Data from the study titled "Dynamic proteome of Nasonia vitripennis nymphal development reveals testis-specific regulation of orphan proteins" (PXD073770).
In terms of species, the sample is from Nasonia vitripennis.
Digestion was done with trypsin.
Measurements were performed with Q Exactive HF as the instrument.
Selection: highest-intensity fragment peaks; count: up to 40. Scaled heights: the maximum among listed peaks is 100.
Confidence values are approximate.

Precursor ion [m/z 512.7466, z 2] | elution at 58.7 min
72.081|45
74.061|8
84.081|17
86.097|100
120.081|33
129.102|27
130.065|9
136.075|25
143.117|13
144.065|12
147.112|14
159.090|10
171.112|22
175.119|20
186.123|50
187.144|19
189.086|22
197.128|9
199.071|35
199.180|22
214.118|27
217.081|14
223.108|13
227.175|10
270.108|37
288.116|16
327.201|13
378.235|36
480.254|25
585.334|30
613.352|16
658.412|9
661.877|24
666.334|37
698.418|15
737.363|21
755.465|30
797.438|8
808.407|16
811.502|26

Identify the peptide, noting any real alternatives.
DTAAWTFGR
Confidence in the match: firm

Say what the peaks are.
[(175.119, "y1"), (480.254, "y4"), (666.334, "y5"), (737.363, "y6"), (808.407, "y7"), (217.081, "b2"), (288.116, "b3"), (199.071, "b2-H2O"), (270.108, "b3-H2O"), (189.086, "a2"), (74.061, "imm. T"), (120.081, "imm. F"), (159.090, "imm. W")]

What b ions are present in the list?
b2 and b3.